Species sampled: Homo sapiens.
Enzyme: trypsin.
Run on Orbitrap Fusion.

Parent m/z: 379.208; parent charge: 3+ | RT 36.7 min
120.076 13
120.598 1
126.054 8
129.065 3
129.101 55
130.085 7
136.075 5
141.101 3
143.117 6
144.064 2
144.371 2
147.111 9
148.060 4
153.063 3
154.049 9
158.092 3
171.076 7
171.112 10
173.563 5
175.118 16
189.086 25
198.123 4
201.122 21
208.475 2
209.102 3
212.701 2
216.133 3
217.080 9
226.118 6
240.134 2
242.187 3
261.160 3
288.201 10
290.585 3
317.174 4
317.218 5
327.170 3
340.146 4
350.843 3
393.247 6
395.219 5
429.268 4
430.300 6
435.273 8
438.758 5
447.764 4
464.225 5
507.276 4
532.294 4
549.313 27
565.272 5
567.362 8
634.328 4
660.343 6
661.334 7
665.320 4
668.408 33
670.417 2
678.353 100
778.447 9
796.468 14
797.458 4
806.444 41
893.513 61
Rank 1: SELKENFIR
ID confidence: 0.99
Mods: none; Matched intensity: 37%; Bonds covered: 7 of 8; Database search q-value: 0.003; Organism: Homo sapiens; Neutral mass: 1134.602 Da; Termini: one end was not made by the enzyme
Peak identities:
ion	m/z
y5+	678.353
y6+	806.444
y4+	549.313
a2+	189.086
y1+	175.118
y2+	288.201
b2+	217.080
y3+	435.273
y5-H2O+	660.343
y1-NH3+	158.092